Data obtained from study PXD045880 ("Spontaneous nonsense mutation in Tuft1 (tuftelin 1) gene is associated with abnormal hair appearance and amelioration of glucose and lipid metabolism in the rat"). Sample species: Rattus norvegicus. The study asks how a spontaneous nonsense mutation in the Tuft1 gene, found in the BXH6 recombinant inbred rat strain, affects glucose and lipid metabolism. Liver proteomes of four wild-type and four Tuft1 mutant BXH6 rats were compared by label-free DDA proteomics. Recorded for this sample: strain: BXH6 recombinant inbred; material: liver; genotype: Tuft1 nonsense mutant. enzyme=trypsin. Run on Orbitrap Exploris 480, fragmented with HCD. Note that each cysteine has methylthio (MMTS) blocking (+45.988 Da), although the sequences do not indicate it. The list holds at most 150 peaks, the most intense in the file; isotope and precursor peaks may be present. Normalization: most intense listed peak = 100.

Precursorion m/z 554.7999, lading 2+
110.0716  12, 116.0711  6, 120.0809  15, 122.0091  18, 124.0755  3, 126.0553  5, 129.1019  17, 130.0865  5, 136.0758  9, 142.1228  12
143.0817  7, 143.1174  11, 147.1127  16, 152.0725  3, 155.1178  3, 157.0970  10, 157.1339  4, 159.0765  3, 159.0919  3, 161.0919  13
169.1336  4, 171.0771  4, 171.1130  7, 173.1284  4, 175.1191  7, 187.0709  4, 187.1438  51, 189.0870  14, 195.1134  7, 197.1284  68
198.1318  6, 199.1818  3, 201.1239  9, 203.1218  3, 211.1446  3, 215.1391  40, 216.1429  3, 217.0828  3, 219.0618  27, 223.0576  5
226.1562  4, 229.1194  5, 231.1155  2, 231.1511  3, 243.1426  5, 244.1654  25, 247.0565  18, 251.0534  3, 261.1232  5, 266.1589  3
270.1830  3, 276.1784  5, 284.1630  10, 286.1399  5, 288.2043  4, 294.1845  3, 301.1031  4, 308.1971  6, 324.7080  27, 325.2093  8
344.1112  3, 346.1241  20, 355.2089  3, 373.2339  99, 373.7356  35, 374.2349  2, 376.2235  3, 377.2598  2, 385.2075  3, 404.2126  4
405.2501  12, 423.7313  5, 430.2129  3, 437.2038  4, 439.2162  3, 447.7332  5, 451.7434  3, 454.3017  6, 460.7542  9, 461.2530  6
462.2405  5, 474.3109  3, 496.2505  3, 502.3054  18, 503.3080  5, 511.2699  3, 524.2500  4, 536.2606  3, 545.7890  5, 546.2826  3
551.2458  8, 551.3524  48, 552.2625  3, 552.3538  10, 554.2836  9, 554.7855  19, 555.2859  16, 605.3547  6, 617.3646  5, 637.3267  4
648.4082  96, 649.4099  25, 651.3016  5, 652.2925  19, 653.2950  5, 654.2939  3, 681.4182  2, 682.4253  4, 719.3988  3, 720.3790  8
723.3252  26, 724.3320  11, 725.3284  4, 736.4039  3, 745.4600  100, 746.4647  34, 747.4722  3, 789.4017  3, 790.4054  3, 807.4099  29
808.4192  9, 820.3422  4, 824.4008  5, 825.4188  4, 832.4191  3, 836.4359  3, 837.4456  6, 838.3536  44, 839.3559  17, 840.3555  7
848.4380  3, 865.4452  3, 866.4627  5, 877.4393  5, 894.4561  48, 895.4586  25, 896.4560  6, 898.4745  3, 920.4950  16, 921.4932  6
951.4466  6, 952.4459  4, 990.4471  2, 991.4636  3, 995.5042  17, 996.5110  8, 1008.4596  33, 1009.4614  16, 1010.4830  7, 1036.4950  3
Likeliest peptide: ITCPPPPIPK
How sure: almost certain, 99%
Alternatives: none
Modifications: only the fixed ones
Chemical formula: C51H85N11O12S2
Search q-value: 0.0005
Protein match: Beta-2-glycoprotein 1 (Apoh, P26644)
Neutral mass: 1107.585 Da
Fragment annotation: y1+ (147.1127) | y2+ (244.1654) | y4+ (454.3017) | y5+ (551.3524) | y5++ (276.1784) | y6+ (648.4082) | y6++ (324.7080) | y7+ (745.4600) | y7++ (373.2339) | y8+ (894.4561) | y8++ (447.7332) | y9+ (995.5042) | b2+ (215.1391) | y1-H2O+ (129.1019) | y1-NH3+ (130.0865) | y2-H2O+ (226.1562) | y8-NH3++ (439.2162) | b2-H2O+ (197.1284) | b3-H2O+ (346.1241) | a2+ (187.1438) | prec-H2O++ (545.7890) | prec-NH3++ (546.2826) | PP internal (195.1134) | PI internal (211.1446) | CP-CO internal (219.0618) | TC-CO internal (223.0576) | CP internal (247.0565) | TC internal (251.0534) | PPI internal (308.1971) | CPP internal (344.1112) | PPPI internal (405.2501) | PPPPI internal (502.3054) | b2-H2O+ M+1 (198.1318) | b2+ M+1 (216.1429) | y6++ M+1 (325.2093) | y7++ M+1 (373.7356) | y7++ M+2 (374.2349) | PPPPI internal M+1 (503.3080) | y5+ M+1 (552.3538) | y6+ M+1 (649.4099) | y7+ M+1 (746.4647) | y7+ M+2 (747.4722) | y8+ M+1 (895.4586) | y8+ M+2 (896.4560) | y9+ M+1 (996.5110)